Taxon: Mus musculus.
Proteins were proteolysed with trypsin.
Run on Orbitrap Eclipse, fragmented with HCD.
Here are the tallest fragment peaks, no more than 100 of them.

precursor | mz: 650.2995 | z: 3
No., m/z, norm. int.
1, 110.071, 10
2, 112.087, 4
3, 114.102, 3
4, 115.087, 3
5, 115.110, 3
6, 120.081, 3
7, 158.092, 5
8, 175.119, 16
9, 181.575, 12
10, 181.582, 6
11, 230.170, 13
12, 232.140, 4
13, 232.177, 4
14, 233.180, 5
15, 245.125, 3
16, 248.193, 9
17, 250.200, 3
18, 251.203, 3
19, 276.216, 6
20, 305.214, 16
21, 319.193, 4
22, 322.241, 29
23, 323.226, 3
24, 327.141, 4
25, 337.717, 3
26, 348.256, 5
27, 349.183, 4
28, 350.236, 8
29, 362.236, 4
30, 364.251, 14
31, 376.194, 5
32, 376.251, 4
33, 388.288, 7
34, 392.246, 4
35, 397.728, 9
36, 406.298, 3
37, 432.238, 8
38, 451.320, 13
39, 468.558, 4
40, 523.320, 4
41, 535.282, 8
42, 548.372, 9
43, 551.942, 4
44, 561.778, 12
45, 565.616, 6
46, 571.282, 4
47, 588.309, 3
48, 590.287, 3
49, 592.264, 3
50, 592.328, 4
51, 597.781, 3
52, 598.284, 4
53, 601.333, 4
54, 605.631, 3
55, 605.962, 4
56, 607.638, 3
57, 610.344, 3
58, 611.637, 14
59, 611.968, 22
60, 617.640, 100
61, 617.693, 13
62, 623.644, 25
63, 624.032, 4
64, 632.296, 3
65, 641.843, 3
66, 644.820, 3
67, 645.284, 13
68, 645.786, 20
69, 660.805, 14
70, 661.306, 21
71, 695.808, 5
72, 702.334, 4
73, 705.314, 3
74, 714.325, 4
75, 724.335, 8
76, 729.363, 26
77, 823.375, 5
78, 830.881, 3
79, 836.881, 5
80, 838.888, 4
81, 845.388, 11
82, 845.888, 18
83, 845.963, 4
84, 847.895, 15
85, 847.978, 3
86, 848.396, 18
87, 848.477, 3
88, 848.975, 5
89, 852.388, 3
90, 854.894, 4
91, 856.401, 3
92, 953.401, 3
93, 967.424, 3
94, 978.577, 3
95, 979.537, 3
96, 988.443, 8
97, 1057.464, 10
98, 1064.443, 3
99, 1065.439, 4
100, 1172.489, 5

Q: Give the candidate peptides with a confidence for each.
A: (tmtpro)-FARDS(ph)GSDGHSVSSR
Confidence: very high, 98%

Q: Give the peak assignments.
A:
175.119  y1+
349.183  y3+
535.282  y5+
729.363  y7+
988.443  y10+
523.320  b2+
397.728  b4++
158.092  y1-NH3+
245.125  y2-NH3+
1057.464  y11-H3PO4+
1172.489  y12-H3PO4+
432.238  b5-H3PO4++
561.778  b8-H3PO4++
590.287  b9-H3PO4++
702.334  b11-H3PO4++
617.640  p-H3PO4+++
110.071  imm(H)
112.087  imm(R-NH3)
120.081  imm(F)
305.214  tag ion

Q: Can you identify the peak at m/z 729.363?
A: At m/z 729.363: y7+, corresponding to the last 7 residues (GHSVSSR), charge 1+.

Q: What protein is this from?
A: FK506-binding protein 15 (Fkbp15, Q6P9Q6), residues 290 to 304.

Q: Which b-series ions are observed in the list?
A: b2 and b4.